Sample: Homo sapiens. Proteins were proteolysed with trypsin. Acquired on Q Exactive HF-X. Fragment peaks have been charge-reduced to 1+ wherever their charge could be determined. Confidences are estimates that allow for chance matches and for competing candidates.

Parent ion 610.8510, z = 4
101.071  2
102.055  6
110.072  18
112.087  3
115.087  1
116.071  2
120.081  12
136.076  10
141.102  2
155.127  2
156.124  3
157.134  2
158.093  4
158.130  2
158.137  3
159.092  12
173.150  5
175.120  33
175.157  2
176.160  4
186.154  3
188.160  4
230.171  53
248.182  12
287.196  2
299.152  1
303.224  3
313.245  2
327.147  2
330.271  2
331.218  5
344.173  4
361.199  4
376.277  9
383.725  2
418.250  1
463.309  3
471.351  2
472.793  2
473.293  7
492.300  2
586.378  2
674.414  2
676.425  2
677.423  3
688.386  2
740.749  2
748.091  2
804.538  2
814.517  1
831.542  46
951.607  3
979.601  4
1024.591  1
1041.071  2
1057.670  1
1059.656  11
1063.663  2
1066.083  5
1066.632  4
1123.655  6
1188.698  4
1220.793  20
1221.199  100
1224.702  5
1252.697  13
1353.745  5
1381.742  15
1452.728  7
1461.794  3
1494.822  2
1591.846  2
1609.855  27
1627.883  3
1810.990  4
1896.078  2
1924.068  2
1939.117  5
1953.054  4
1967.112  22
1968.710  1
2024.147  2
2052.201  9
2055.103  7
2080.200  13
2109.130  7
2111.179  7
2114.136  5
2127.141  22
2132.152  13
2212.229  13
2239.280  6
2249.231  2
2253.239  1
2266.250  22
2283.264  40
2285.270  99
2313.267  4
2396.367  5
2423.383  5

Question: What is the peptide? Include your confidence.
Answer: [+229.1629]-TSGK[+229.1629]FSGEELDK[+229.1629]LWR, 0.99

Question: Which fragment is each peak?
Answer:
| m/z | ion |
|---|---|
| 230.171 | cleaved tag |
| 831.542 | y4 |
| 175.120 | y1 |
| 1609.855 | b11 |
| 1967.112 | b12 |
| 1381.742 | b9 |
| 1252.697 | b8 |
| 2080.200 | b13 |
| 120.081 | imm(F) |
| 159.092 | imm(W) |
| 1059.656 | y6 |
| 2052.201 | a13 |
| 1123.655 | b7 |
| 102.055 | imm(E) |
| 1353.745 | a9 |
| 1224.702 | a8 |
| 331.218 | b1 |
| 1939.117 | a12 |
| 1188.698 | y7 |
| 979.601 | b5 |
| 1066.632 | b6 |
| 158.093 | y1-NH3 |
| 344.173 | y2-NH3 |
| 361.199 | y2 |
| 951.607 | a5 |
| 112.087 | imm(R-NH3) |
| 303.224 | a1 |
| 1461.794 | y10 |
| 1494.822 | b10 |
| 586.378 | int(LDK[+229.1629]) |
| 2249.231 | b14-NH3 |
| 1591.846 | b11-H2O |
| 814.517 | b4-H2O |
| 418.250 | b2 |

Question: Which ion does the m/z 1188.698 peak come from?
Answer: For m/z 1188.698, the assignment is y7: the last 7 residues (ELDKLWR), charge 1+.

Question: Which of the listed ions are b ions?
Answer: b1, b2, b5, b6, b7, b8, b9, b10, b11, b12 and b13.

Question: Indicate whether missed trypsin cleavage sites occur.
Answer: Missed cleavages: 2; C-terminal to K4 and K12.